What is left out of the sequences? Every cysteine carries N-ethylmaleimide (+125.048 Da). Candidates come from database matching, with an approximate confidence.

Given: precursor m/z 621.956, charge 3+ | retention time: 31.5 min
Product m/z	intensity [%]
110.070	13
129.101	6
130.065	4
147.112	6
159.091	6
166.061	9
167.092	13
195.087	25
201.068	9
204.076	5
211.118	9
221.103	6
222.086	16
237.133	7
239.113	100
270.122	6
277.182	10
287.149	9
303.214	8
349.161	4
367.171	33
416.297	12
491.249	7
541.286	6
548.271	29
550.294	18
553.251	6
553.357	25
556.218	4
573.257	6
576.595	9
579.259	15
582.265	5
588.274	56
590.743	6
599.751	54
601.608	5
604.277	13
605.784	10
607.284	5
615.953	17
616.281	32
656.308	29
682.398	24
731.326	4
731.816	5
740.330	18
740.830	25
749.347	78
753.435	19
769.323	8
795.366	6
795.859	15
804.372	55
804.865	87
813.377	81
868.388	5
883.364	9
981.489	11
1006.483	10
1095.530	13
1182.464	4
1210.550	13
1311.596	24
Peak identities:
147.112  y1
303.214  y2
416.297  y3
553.357  y4
277.182  y4^2+
682.398  y5
753.435  y6
981.489  y7
491.249  y7^2+
1095.530  y8
548.271  y8^2+
1210.550  y9
605.784  y9^2+
656.308  y10^2+
749.347  y11^2+
813.377  y12^2+
588.274  y13^3+
239.113  b2
367.171  b3
553.251  b4
769.323  b6
883.364  b7
556.218  b8^2+
1182.464  b9
129.101  y1-H2O
740.830  y11-NH3^2+
804.372  y12-H2O^2+
804.865  y12-NH3^2+
221.103  b2-H2O
349.161  b3-H2O
211.118  a2
615.953  precursor-H2O^3+
616.281  precursor-NH3^3+
110.070  immonium H
159.091  immonium W
Call: THQWTDNCAEHLRK (very strong, 99%)
Modified residues: only the fixed ones
Formula: C79H118N26O25S
Matched intensity: 72%
Backbone bonds with an ion: 13 of 13
Residues the ladder does not order: none

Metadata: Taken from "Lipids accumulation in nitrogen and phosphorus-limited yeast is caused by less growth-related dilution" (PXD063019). Species listed for the study: Yarrowia lipolytica and Rhodotorula toruloides. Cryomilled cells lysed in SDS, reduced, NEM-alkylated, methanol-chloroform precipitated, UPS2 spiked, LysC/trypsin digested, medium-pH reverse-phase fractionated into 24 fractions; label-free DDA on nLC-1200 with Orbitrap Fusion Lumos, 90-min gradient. The proteins had been digested by trypsin. Fragmentation = HCD.